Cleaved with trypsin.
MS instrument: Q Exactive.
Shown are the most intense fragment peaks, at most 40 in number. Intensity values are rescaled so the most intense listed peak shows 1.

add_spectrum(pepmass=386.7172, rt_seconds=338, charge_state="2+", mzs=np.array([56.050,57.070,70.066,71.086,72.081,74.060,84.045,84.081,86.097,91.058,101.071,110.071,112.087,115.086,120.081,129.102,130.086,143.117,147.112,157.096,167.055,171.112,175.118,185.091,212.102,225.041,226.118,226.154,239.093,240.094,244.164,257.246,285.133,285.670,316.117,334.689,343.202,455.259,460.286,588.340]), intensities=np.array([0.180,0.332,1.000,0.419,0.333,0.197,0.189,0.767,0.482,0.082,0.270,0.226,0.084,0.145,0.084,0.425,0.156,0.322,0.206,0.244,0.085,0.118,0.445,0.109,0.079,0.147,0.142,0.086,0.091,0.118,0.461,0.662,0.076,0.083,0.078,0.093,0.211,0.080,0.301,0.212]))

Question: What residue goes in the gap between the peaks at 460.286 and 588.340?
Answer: A gap of 128.054 fits glutamine (Q), residue mass 128.059.

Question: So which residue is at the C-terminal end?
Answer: Arginine, R.

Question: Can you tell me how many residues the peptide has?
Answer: The peptide is 7 residues long.

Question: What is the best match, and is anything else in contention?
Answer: SPQSVVR (98%)

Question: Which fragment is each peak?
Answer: imm(P) = 70.066 | y1 = 175.118 | imm(V) = 72.081 | y4 = 460.286 | imm(Q) = 101.071 | a2 = 157.096 | y5 = 588.340 | y6^2+ = 343.202 | imm(Q-NH3) = 84.045 | b2 = 185.091 | y6-NH3^2+ = 334.689 | imm(R-NH3) = 112.087 | y5-H2O^2+ = 285.670

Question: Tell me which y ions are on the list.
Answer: y1, y4, y5 and y6.

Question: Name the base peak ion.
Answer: At m/z 70.066: imm(P), corresponding to the immonium ion of proline.

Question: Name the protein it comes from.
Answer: Methyltransferase domain-containing protein (NITMOv2_1702, A0A0K2GBY6), residues 129 to 135.

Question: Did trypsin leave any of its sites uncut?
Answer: Missed sites: 0.